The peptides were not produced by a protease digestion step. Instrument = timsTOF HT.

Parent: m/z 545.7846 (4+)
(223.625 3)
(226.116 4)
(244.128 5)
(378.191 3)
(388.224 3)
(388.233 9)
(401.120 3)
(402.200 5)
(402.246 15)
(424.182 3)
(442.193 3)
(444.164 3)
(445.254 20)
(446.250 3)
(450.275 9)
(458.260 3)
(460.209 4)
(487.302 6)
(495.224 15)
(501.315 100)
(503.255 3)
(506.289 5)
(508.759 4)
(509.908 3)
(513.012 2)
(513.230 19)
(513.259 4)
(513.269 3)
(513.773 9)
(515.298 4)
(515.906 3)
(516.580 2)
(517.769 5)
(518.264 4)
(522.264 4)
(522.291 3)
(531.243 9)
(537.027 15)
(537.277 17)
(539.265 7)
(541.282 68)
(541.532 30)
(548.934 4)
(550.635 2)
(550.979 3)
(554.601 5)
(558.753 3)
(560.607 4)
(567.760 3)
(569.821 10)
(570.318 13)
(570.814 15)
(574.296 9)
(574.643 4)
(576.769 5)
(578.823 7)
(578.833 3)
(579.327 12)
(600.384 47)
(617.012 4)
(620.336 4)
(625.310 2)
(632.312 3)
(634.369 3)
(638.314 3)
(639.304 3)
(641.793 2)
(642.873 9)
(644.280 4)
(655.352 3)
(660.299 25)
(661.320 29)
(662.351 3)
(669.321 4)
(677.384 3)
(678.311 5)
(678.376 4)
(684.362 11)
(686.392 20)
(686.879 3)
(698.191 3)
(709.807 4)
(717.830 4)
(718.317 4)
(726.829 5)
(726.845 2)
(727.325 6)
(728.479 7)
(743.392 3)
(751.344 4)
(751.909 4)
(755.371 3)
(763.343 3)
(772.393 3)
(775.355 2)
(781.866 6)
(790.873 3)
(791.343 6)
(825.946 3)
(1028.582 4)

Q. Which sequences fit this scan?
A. ESDKAFMSKQEGNKVVNRL (prob. 99%)

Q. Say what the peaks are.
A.
ion	m/z
y3	402.246
y4	501.315
y5	600.384
y6	728.479
y8++	450.275
y9	1028.582
y10++	578.823
y11++	642.873
y12++	686.392
y13++	751.909
y14+++	550.635
y16+++	617.012
y17+++	655.352
y18+++	684.362
b4	460.209
b5	531.243
b6	678.311
b10++	576.769
b13++	726.829
b14++	790.873
b15+++	560.607
y9-NH3++	506.289
y10-H2O++	569.821
y10-NH3++	570.318
y12-H2O++	677.384
y13-NH3++	743.392
b4-H2O	442.193
b5-H2O	513.230
b6-H2O	660.299
b7-H2O	791.343
b13-NH3++	718.317
b14-H2O++	781.866
parent-H2O++++	541.282
parent-NH3++++	541.532
int DK	244.128
int SDKA	402.200
y10-NH3++ M+1	570.814
b13++ M+1	727.325